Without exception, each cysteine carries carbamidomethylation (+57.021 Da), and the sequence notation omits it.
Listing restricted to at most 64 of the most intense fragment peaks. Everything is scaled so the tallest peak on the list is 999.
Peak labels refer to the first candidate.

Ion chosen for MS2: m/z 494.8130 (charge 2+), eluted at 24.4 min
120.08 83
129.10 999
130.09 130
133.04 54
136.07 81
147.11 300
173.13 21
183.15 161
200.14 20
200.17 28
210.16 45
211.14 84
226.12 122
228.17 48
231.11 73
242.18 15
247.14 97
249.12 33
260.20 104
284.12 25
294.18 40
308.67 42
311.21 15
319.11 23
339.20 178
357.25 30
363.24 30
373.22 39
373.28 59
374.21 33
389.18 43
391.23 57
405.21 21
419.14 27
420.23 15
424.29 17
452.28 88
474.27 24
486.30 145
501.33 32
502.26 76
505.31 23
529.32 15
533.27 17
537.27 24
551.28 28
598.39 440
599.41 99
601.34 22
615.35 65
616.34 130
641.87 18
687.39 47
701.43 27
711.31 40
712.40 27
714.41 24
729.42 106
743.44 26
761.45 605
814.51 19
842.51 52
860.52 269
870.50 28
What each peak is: 147.11 is y1 +K, 260.20 is y2 +L, 373.28 is y3 +I, 501.33 is y4 +Q, 598.39 is y5 +P, 761.45 is y6 +Y, 860.52 is y7 +V, 228.17 is b2 +KV, 391.23 is b3 +Y, 616.34 is b5 +PQ, 308.67 is b5 2+, 729.42 is b6 +I, 842.51 is b7 +L, 129.10 is y1-H2O, 130.09 is y1-NH3, 242.18 is y2-H2O, 210.16 is b2-H2O, 211.14 is b2-NH3, 373.22 is b3-H2O, 374.21 is b3-NH3, 712.40 is b6-NH3, 200.17 is a2, 363.24 is a3, 701.43 is a6, 814.51 is a7, 486.30 is prec-NH3 2+, 226.12 is PQ internal, 339.20 is PQI internal, 389.18 is YPQ internal, 452.28 is PQIL internal, 502.26 is YPQI internal, 136.07 is imm. Y
Possible peptides:
1. KVYPQILK	secure, 99%
Elemental formula: C48H81N11O11
Mass error: -0.3 ppm
Cleavages seen: 7 of 7
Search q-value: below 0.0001
Protein match: Clustered mitochondria protein homolog (clu-1, P34466)
Location: 290-297
Protein's organism: Caenorhabditis elegans
Observed mass: 987.611 Da

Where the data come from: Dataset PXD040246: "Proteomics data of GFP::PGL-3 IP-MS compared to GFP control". The sample material stems from Caenorhabditis elegans. Proteins were proteolysed with trypsin. Acquired on Orbitrap Exploris 480 with HCD.